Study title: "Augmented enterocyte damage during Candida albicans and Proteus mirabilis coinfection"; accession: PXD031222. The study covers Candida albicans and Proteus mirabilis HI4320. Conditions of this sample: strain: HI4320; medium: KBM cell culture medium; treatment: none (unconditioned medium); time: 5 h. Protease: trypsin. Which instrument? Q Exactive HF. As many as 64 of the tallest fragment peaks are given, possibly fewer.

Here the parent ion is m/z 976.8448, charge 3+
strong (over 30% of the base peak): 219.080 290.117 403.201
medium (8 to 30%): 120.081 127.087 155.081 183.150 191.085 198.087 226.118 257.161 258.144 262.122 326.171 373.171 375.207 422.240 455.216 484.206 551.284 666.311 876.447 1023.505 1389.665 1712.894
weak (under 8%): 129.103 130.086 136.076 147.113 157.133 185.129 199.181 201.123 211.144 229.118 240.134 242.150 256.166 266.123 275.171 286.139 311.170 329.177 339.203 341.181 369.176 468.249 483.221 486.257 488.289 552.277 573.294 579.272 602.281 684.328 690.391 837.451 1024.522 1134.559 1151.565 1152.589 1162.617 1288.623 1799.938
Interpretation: M[Oxidation]AALIQSGLDLSPIITHQFPIDEFQK
Probability correct: 0.99
PTMs: oxidation on M1
Mass error: +0.8 ppm
Explained intensity: 82%
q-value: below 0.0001
Protein match: L-threonine 3-dehydrogenase (tdh, B4F134)
Taxon: Proteus mirabilis
Order taken from the database: M1-A2, I5-L11, P13-I15, P20-I21
Ions assigned: 120.08 imm F, 129.10 y_1-H2O+, 130.09 y_1-NH3+, 147.11 y_1+, 155.08 b_2-CH4SO+, 157.13 int. AL-CO, 183.15 int. PI-CO, 185.13 int. AL, 191.09 a_2+, 201.12 int. LS, 211.14 int. PI, 219.08 b_2+, 226.12 b_3-CH4SO+, 229.12 int. LD, 242.15 int. IQ, 256.17 int. AAL, 257.16 y_2-H2O+, 258.14 y_2-NH3+, 262.12 a_3+, 266.12 int. HQ, 275.17 y_2+, 286.14 int. GLD, 290.12 b_3+, 326.17 int. PID, 339.20 b_4-CH4SO+, 373.17 int. SGLD, 375.21 a_4+, 403.20 b_4+, 422.24 y_3+, 455.22 int. PIDE, 551.28 y_4+, 602.28 int. PIDEF, 666.31 y_5+, 690.39 int. PIITHQ, 876.45 y_7+, 1023.51 y_8+, 1134.56 y_9-NH3+, 1151.57 y_9+, 1288.62 y_10+, 1389.67 y_11+, 1712.89 y_14+, 1799.94 y_15+